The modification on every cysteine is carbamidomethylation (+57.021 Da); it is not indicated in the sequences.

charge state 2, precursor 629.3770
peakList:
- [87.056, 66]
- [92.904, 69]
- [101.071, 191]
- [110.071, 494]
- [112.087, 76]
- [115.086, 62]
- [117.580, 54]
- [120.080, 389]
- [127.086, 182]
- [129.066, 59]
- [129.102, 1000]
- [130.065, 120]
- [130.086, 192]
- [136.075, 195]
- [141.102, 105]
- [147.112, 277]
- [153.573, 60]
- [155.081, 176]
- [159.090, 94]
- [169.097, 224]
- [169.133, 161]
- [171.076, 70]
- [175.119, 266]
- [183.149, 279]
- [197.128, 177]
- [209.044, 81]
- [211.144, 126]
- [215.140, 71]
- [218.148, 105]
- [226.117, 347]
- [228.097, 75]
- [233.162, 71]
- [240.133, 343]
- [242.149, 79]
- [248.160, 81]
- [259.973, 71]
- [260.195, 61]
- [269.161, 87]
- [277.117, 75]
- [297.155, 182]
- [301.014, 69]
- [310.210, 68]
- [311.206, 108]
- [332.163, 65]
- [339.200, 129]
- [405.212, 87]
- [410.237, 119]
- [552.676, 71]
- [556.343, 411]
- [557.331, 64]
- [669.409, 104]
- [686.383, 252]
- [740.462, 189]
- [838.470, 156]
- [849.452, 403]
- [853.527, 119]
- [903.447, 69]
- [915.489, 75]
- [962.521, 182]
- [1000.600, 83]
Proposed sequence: KEFLALPAGIAK, confident
Intensity explained: 38%; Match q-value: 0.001; Species: Nitrospira moscoviensis; Measured neutral mass: 1256.739 Da; Residues the ladder does not order: K1-F3, A5-L6, P7-I10
Peak annotations: 120.080 = imm F; 129.102 = y1-H2O; 130.086 = y1-NH3; 147.112 = y1; 218.148 = y2; 226.117 = PAG internal; 240.133 = b2-H2O; 242.149 = AGI internal; 339.200 = LPAG internal; 405.212 = b3; 410.237 = PAGIA internal; 556.343 = y6; 740.462 = y8

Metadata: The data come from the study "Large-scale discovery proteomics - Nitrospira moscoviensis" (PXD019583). The sample is from Nitrospira moscoviensis. Conditions of this sample: run type: fraction series; strain: M-1; genome: NZ_CP011801.1; material: cells; medium: NOB mineral salts medium with nitrite; setting: membrane bioreactor, steady state; extract: soluble protein fraction, high pH reversed-phase fractionated; fraction: high pH fraction 6. The proteins underwent trypsin digestion. Spectra were acquired on Q Exactive.